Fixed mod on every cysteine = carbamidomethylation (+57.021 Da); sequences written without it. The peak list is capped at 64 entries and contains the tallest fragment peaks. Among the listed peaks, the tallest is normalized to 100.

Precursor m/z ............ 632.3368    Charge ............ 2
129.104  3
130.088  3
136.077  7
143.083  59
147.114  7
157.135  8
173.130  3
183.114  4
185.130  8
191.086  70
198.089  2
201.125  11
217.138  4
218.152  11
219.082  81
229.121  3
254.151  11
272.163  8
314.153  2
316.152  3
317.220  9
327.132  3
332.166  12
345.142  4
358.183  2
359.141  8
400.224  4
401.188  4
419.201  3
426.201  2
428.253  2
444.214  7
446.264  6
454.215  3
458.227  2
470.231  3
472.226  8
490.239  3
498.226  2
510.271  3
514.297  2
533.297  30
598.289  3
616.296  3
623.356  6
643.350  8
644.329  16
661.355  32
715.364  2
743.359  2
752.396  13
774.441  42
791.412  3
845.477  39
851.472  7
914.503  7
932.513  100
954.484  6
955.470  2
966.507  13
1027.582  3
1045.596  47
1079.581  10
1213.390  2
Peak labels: {"y1-H2O": 129.104, "y1-NH3": 130.088, "y1": 147.114, "int(AI-CO)": 157.135, "int(AI)": 185.130, "a2": 191.086, "y2-NH3": 201.125, "y2": 218.152, "b2": 219.082, "int(EV)": 229.121, "int(LSA-H2O)": 254.151, "int(LSA)": 272.163, "b3-H2O": 314.153, "int(SEV)": 316.152, "y3": 317.220, "int(QSE-H2O)": 327.132, "b3": 332.166, "int(QSE)": 345.142, "int(SAIQ)": 400.224, "b4-H2O": 401.188, "b4": 419.201, "y4-H2O": 428.253, "int(QSEV)": 444.214, "y4": 446.264, "int(IQSE)": 458.227, "b5-H2O": 472.226, "b5": 490.239, "y10-H2O++": 514.297, "y5": 533.297, "y6-H2O": 643.350, "y6-NH3": 644.329, "y6": 661.355, "y7": 774.441, "y8": 845.477, "y9-H2O": 914.503, "y9": 932.513, "y10-H2O": 1027.582, "y10": 1045.596}
Best hit: SMLSAIQSEVAK
Conf.: firm
Precursor error: +4.0 ppm; From protein: Ubiquitin carboxyl-terminal hydrolase isozyme L5 (UCHL5, Q9Y5K5); Organism: Homo sapiens

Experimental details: Material from Homo sapiens was analysed. Fragmentation by HCD.